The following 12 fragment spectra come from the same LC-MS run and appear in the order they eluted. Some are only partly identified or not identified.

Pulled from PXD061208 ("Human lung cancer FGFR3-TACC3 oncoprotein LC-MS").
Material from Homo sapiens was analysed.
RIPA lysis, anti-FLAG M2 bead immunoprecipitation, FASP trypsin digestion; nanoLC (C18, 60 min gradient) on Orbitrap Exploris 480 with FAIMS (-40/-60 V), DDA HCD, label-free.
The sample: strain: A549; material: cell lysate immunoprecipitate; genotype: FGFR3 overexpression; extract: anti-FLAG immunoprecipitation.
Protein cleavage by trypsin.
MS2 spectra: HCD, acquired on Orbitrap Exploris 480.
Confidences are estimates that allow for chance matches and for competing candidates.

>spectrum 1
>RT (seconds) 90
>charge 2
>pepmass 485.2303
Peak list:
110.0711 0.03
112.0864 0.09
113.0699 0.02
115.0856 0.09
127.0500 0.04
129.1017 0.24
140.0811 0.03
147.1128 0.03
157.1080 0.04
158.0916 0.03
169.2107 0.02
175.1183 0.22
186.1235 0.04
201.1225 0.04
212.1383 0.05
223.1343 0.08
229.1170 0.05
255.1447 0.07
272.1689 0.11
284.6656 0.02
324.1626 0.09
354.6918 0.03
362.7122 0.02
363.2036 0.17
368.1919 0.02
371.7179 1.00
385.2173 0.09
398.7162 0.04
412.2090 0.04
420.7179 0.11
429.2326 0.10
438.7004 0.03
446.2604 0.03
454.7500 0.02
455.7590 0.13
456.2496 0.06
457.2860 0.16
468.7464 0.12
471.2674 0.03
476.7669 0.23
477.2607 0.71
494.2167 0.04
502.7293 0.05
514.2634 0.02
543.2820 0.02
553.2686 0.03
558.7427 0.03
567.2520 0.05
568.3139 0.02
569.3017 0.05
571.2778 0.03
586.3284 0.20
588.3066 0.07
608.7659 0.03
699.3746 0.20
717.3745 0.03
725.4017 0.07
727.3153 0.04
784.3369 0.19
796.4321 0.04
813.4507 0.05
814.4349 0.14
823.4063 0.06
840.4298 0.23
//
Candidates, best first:
1. GKGC[+71.0371]YNTR (confidence 90%)
Taxon: Homo sapiens
Explained peaks:
- 112.0864: imm. R-NH3
- 157.1080: y1-H2O
- 158.0916: y1-NH3
- 175.1183: y1
- 186.1235: b2
- 553.2686: y4
- 727.3153: y5
- 784.3369: y6
Looks chimeric with: IDREGKPR (2+), giving b2 229.1170, y2 272.1689, b3 385.2173, y4 457.2860, b4 514.2634, b5 571.2778, y5 586.3284, b6 699.3746, b7 796.4321

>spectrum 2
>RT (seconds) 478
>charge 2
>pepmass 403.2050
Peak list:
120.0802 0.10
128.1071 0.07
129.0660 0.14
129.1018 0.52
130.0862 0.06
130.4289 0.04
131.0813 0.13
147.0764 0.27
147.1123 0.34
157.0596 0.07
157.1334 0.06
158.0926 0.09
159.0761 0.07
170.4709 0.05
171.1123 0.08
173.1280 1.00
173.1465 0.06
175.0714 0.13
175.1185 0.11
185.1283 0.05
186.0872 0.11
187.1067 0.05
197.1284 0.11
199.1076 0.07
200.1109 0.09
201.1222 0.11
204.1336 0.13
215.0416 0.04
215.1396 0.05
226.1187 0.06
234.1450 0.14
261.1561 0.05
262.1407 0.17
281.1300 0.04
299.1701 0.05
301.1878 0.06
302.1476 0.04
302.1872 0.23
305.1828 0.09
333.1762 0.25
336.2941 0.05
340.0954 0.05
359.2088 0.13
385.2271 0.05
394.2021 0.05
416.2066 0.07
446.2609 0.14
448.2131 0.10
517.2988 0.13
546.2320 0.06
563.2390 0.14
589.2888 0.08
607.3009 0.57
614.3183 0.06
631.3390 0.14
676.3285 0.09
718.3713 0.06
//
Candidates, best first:
1. SSNAIADK (confidence 99%)
Precursor mass error: -2.9 ppm | Taxon: Homo sapiens
Explained peaks:
- 129.1018: y1-H2O
- 130.0862: y1-NH3
- 147.0764: a2
- 147.1123: y1
- 157.0596: b2-H2O
- 175.0714: b2
- 262.1407: y2
- 299.1701: int NAI
- 333.1762: y3
- 394.2021: precursor-H2O²⁺
- 446.2609: y4
- 517.2988: y5
- 614.3183: y6-NH3
- 631.3390: y6
- 718.3713: y7

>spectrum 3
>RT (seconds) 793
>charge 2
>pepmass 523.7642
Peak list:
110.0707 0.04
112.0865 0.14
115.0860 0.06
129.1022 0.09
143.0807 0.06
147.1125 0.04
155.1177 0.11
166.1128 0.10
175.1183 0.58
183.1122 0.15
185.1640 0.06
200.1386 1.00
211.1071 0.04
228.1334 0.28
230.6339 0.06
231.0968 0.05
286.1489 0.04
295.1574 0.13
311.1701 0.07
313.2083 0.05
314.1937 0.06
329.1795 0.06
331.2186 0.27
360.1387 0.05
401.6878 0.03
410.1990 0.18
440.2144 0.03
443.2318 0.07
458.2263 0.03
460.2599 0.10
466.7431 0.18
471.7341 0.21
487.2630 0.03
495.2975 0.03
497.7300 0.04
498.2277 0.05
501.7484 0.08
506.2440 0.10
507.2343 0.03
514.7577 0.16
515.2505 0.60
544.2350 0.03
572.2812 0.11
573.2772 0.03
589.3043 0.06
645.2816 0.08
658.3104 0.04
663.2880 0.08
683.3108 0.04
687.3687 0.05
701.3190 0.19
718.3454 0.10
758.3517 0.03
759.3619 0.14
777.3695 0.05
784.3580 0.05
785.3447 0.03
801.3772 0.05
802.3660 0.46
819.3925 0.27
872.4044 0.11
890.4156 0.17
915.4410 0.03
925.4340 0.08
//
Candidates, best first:
1. NLTEEERR (confidence 99%)
Precursor mass error: -1.3 ppm | Taxon: Homo sapiens
Explained peaks:
- 112.0865: imm. R-NH3
- 175.1183: y1
- 200.1386: a2
- 211.1071: b2-NH3
- 228.1334: b2
- 231.0968: int TE
- 286.1489: y4-H2O²⁺
- 295.1574: y4²⁺
- 311.1701: b3-H2O
- 313.2083: y2-H2O
- 314.1937: y2-NH3
- 329.1795: b3
- 331.2186: y2
- 360.1387: int TEE
- 401.6878: y6-NH3²⁺
- 410.1990: y6²⁺
- 440.2144: b4-H2O
- 443.2318: y3-NH3
- 458.2263: b4
- 460.2599: y3
- 466.7431: y7²⁺
- 514.7577: precursor-H2O²⁺
- 515.2505: precursor-NH3²⁺
- 544.2350: int EEER
- 572.2812: y4-NH3
- 589.3043: y4
- 701.3190: y5-NH3
- 718.3454: y5
- 801.3772: y6-H2O
- 802.3660: y6-NH3
- 819.3925: y6
- 872.4044: b7
- 915.4410: y7-NH3

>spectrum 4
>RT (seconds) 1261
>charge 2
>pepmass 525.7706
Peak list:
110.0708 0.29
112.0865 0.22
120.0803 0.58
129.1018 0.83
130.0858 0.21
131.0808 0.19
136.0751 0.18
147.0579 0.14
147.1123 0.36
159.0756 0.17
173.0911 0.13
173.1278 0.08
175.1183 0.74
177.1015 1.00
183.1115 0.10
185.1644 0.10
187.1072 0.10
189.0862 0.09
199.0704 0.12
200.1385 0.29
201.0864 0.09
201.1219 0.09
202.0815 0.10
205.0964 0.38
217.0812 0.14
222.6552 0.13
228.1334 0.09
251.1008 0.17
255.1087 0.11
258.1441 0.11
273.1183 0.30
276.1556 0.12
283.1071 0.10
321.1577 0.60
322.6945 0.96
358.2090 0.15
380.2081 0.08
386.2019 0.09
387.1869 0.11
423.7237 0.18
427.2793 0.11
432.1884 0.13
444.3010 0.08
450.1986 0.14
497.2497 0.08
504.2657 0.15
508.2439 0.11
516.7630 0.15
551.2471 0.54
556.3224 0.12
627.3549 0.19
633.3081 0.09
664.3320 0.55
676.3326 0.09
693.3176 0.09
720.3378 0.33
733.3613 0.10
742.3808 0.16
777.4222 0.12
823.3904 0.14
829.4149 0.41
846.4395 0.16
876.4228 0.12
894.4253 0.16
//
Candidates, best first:
1. GFSDAEIRR (confidence 99%)
Precursor mass error: +1.2 ppm | Taxon: Homo sapiens
Explained peaks:
- 112.0865: imm. R-NH3
- 120.0803: imm. F
- 175.1183: y1
- 177.1015: a2
- 205.0964: b2
- 322.6945: y5²⁺
- 380.2081: y6²⁺
- 423.7237: y7²⁺
- 427.2793: y3-NH3
- 444.3010: y3
- 516.7630: precursor-H2O²⁺
- 556.3224: y4-NH3
- 627.3549: y5-NH3
- 742.3808: y6-NH3
- 829.4149: y7-NH3
- 846.4395: y7
- 876.4228: b8

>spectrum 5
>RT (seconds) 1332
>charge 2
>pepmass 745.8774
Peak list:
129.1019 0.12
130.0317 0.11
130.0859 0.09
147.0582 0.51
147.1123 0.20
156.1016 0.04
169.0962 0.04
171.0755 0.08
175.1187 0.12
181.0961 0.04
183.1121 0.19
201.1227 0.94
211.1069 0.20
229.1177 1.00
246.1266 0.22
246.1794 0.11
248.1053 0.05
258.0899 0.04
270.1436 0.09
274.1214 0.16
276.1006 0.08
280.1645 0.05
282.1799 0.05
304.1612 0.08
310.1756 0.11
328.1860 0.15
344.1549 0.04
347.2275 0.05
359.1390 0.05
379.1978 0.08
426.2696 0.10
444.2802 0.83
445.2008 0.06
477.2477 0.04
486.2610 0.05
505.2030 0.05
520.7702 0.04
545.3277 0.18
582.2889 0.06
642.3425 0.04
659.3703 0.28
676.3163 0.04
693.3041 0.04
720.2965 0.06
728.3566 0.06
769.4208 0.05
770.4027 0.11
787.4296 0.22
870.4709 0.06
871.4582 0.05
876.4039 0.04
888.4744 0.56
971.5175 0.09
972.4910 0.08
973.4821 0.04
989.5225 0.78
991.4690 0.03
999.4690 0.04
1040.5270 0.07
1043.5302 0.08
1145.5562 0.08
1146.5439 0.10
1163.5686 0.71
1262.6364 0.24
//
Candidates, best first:
1. EVVC[+71.0371]TTQNTPTVK (confidence 90%)
Taxon: Homo sapiens
Explained peaks:
- 129.1019: y1-H2O
- 130.0859: y1-NH3
- 147.1123: y1
- 201.1227: a2
- 211.1069: b2-H2O
- 229.1177: b2
- 246.1266: int VC[+71.0371]-CO
- 246.1794: y2
- 248.1053: int C[+71.0371]T-CO
- 258.0899: int C[+71.0371]T-H2O
- 274.1214: int VC[+71.0371]
- 276.1006: int C[+71.0371]T
- 310.1756: b3-H2O
- 328.1860: b3
- 344.1549: int TQN
- 347.2275: y3
- 426.2696: y4-H2O
- 444.2802: y4
- 445.2008: int TTQN
- 486.2610: y9-H2O²⁺
- 505.2030: int C[+71.0371]TTQ
- 545.3277: y5
- 582.2889: y10²⁺
- 642.3425: y6-NH3
- 659.3703: y6
- 769.4208: y7-H2O
- 770.4027: y7-NH3
- 787.4296: y7
- 870.4709: y8-H2O
- 888.4744: y8
- 971.5175: y9-H2O
- 972.4910: y9-NH3
- 989.5225: y9
- 1145.5562: y10-H2O
- 1146.5439: y10-NH3
- 1163.5686: y10
- 1262.6364: y11

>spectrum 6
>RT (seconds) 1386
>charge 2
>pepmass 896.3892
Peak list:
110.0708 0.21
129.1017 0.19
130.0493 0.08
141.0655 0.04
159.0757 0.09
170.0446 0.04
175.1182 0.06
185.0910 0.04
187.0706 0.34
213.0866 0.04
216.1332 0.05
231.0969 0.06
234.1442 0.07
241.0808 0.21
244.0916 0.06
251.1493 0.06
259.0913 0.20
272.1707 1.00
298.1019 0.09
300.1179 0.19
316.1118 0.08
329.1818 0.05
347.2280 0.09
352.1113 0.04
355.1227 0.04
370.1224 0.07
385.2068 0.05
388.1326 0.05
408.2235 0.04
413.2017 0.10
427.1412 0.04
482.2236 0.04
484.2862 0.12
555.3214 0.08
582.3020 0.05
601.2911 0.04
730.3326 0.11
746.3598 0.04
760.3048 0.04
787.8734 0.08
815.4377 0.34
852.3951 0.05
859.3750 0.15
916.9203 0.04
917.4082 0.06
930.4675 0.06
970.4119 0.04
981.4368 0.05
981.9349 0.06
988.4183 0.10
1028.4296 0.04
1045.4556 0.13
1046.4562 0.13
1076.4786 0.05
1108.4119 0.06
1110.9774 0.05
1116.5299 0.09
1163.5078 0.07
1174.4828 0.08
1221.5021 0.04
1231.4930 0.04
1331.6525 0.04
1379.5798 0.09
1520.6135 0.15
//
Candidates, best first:
1. [+42.0106]-AADISESSGADC[+71.0371]KGDPR (confidence 90%)
Taxon: Homo sapiens
Explained peaks:
- 175.1182: y1
- 185.0910: b2
- 244.0916: int GAD
- 272.1707: y2
- 300.1179: b3
- 385.2068: a4
- 413.2017: b4
- 482.2236: b5-H2O
- 746.3598: y6
- 1076.4786: y10
- 1163.5078: y11
- 1379.5798: y13
- 1520.6135: b15
Looks chimeric with: KAEQGSEEEGEGEEEEEEGGESKADDPYAHLSK (4+), giving y2 234.1442, b3 329.1818, y3 347.2280, y4 484.2862, y5 555.3214, b6 601.2911, b7 730.3326, y7 815.4377, b8 859.3750, y8 930.4675, b9 988.4183, y10 1116.5299, b11 1174.4828, y12 1331.6525

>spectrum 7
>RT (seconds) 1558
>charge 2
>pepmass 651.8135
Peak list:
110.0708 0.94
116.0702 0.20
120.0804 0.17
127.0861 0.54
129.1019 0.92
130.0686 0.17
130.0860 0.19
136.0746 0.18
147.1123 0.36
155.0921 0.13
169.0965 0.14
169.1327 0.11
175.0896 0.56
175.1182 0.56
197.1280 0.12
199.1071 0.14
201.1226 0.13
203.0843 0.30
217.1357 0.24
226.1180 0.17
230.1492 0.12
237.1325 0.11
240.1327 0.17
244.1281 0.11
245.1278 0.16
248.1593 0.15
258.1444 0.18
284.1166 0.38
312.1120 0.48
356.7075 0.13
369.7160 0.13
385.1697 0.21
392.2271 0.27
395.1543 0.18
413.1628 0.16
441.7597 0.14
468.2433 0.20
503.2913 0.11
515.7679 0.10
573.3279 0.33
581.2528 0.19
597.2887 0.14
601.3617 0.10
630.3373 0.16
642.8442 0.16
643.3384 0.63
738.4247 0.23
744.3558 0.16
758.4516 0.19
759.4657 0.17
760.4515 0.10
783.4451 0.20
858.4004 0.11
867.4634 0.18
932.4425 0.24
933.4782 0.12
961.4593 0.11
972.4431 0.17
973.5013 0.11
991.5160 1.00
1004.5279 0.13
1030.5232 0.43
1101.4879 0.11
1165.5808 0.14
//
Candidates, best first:
1. HC[+71.0371]PYLDTINR (confidence 90%)
Taxon: Homo sapiens
Explained peaks:
- 110.0708: imm. H
- 136.0746: imm. Y
- 175.1182: y1
- 284.1166: a2
- 312.1120: b2
- 503.2913: y4
- 973.5013: y8-H2O
- 991.5160: y8
Looks chimeric with: MAENNFEGYTK (2+), giving y1 147.1123, b2 203.0843, y2 248.1593, y4 468.2433, y5 597.2887, y6 744.3558, y7 858.4004, y8 972.4431

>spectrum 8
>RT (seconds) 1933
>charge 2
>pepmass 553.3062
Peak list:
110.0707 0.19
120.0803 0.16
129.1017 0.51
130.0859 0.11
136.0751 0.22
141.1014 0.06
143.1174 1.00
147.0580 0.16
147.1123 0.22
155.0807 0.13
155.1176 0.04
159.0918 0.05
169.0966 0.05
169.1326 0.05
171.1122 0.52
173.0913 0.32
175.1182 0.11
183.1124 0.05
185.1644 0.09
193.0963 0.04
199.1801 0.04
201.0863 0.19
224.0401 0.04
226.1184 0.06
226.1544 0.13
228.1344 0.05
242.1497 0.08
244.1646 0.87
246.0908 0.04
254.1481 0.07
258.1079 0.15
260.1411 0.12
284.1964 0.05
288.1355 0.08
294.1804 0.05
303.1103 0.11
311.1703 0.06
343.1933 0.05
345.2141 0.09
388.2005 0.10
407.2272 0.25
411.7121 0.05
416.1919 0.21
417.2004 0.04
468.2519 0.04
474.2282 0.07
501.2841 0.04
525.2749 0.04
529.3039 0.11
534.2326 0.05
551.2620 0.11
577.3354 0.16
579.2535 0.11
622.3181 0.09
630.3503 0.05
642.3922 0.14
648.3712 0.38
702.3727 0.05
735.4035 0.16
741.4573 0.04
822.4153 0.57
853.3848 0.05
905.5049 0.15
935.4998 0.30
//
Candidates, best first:
1. AVIC[+71.0371]AGLYPK (confidence 90%)
Taxon: Homo sapiens
Explained peaks:
- 129.1017: y1-H2O
- 130.0859: y1-NH3
- 136.0751: imm. Y
- 143.1174: a2
- 147.1123: y1
- 171.1122: b2
- 226.1544: y2-H2O
- 242.1497: int AGL
- 244.1646: y2
- 246.0908: int C[+71.0371]A
- 260.1411: int IC[+71.0371]-CO
- 284.1964: b3
- 288.1355: int IC[+71.0371]
- 303.1103: int C[+71.0371]AG
- 407.2272: y3
- 411.7121: y7²⁺
- 416.1919: int IC[+71.0371]AG
- 468.2519: y8²⁺
- 577.3354: y5
- 648.3712: y6
- 822.4153: y7
- 935.4998: y8

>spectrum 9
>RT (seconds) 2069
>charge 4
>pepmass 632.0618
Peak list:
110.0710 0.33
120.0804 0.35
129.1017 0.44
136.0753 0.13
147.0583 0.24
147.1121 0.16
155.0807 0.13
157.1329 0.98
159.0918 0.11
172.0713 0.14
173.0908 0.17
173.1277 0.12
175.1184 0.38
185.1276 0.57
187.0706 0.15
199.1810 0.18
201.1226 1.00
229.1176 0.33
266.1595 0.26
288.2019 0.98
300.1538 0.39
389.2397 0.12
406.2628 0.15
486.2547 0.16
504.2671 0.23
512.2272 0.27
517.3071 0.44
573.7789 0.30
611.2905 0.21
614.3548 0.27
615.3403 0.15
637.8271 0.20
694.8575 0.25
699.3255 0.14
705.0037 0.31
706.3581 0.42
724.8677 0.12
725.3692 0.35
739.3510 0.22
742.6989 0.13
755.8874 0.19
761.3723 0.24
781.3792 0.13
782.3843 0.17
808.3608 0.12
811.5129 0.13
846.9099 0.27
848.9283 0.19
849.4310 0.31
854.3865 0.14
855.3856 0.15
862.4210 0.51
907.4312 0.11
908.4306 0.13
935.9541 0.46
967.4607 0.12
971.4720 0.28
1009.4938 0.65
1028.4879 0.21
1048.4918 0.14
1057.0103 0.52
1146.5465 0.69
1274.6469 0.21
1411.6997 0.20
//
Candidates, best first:
1. IADLGNAC[+71.0371]WVHKHFTEDIQTR (confidence 90%)
Explained peaks:
- 110.0710: imm. H
- 120.0804: imm. F
- 157.1329: a2
- 159.0918: imm. W
- 172.0713: int GN
- 175.1184: y1
- 185.1276: b2
- 187.0706: int AD
- 201.1226: int DL-CO
- 229.1176: int DL
- 266.1595: int HK
- 300.1538: b3
- 504.2671: y12³⁺
- 517.3071: y4
- 573.7789: y9²⁺
- 637.8271: y10²⁺
- 705.0037: y17³⁺
- 706.3581: y11²⁺
- 742.6989: y18³⁺
- 755.8874: y12²⁺
- 761.3723: y6
- 848.9283: y13²⁺
- 849.4310: y13²⁺ M+1
- 862.4210: y7
- 935.9541: y14²⁺
- 971.4720: y15²⁺
- 1009.4938: y8
- 1028.4879: y16²⁺
- 1048.4918: y17-NH3²⁺
- 1057.0103: y17²⁺
- 1146.5465: y9
- 1274.6469: y10
- 1411.6997: y11

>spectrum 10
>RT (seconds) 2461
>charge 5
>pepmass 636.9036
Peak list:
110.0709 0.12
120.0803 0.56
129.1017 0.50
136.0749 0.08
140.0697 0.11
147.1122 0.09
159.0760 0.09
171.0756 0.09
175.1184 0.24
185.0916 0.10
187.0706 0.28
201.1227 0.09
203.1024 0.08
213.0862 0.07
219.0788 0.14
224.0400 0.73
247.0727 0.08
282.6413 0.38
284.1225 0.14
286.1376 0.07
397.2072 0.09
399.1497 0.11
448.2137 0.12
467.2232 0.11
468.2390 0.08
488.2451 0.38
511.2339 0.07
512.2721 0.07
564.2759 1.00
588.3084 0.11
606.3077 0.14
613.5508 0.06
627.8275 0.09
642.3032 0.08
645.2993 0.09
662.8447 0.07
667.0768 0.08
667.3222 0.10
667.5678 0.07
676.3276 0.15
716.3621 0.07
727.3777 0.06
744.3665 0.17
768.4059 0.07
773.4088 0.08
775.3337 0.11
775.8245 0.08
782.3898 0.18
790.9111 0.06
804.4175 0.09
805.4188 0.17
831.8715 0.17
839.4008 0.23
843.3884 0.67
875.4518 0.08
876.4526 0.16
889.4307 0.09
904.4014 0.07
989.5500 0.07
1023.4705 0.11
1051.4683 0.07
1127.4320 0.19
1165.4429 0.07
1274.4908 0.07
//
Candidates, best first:
1. ETGEVVDC[+71.0371]HLSDMLQQLHSVNASKPSER (confidence 60%)
2. none of these (confidence 40%)
Explained peaks:
- 110.0709: imm. H
- 175.1184: y1
- 203.1024: a2
- 213.0862: b2-H2O
- 399.1497: b4-H2O
- 488.2451: y4
- 606.3077: y11²⁺
- 662.8447: y12²⁺
- 676.3276: y18³⁺
- 782.3898: y14-NH3²⁺
- 790.9111: y14²⁺

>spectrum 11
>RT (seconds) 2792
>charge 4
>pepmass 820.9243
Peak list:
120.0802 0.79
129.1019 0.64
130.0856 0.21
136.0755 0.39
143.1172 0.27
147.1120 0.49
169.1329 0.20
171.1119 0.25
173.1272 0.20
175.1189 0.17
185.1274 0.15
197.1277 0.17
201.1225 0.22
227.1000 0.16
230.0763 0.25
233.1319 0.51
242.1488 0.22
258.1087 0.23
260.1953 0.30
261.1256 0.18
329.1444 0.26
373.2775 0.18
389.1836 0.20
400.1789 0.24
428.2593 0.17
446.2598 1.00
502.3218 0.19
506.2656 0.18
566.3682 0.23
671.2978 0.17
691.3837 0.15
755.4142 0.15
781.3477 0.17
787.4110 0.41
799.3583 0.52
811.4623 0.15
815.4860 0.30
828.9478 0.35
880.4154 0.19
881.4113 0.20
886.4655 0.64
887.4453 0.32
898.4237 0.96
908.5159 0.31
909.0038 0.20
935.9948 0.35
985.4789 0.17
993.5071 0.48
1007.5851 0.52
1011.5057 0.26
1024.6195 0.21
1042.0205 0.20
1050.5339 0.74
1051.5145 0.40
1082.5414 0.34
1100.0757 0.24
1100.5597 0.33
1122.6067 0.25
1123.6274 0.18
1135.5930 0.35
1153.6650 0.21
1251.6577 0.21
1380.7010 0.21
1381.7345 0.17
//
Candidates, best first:
1. AGLQEGDQVLAVNDVDFQDIEHSKAVEILK (confidence 90%)
Precursor mass error: +1.8 ppm | Taxon: Homo sapiens
Explained peaks:
- 120.0802: imm. F
- 129.1019: y1-H2O
- 130.0856: y1-NH3
- 143.1172: int GL-CO
- 147.1120: y1
- 171.1119: int GL
- 185.1274: int LA
- 230.0763: int ND
- 242.1488: b3
- 258.1087: int QE
- 260.1953: y2
- 329.1444: int VND
- 373.2775: y3
- 400.1789: int GDQV
- 502.3218: y4
- 671.2978: b7
- 691.3837: y12²⁺
- 755.4142: y13²⁺
- 781.3477: b8-H2O
- 799.3583: b8
- 828.9478: y14²⁺
- 880.4154: b9-H2O
- 881.4113: b9-H2O M+1
- 886.4655: y15²⁺
- 898.4237: b9
- 935.9948: y16²⁺
- 993.5071: y17²⁺
- 1007.5851: y9-NH3
- 1011.5057: b10
- 1024.6195: y9
- 1042.0205: y18-NH3²⁺
- 1050.5339: y18²⁺
- 1082.5414: b11
- 1100.0757: y19²⁺
- 1135.5930: y20²⁺
- 1153.6650: y10

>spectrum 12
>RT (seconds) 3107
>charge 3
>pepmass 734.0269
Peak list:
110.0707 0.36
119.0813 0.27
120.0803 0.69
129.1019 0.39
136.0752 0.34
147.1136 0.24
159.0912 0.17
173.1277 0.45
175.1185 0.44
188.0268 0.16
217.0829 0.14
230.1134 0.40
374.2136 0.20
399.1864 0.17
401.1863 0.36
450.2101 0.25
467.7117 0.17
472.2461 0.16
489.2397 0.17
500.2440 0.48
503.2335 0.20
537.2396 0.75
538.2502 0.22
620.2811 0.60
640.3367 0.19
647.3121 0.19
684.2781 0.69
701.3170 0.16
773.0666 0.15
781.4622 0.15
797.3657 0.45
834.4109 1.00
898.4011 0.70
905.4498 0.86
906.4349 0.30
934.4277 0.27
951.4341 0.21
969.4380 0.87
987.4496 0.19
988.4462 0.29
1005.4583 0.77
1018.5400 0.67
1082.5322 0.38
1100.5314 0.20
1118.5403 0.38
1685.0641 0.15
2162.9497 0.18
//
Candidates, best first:
1. TQGNVFATDAILATLM[+15.9949]SC[+71.0371]TR (confidence 90%)
Taxon: Homo sapiens
Explained peaks:
- 120.0803: imm. F
- 175.1185: y1
- 217.0829: int TD
- 230.1134: b2
- 399.1864: y6²⁺
- 450.2101: y3
- 472.2461: a5
- 500.2440: b5
- 537.2396: y4
- 620.2811: y5-CH4SO
- 647.3121: b6
- 684.2781: y5
- 701.3170: b7-NH3
- 797.3657: y6
- 834.4109: y7-CH4SO
- 898.4011: y7
- 905.4498: y8-CH4SO
- 934.4277: b9
- 951.4341: y8-H2O
- 969.4380: y8
- 987.4496: b10-H2O
- 988.4462: b10-NH3
- 1005.4583: b10
- 1082.5322: y9
- 1100.5314: b11-H2O
- 1118.5403: b11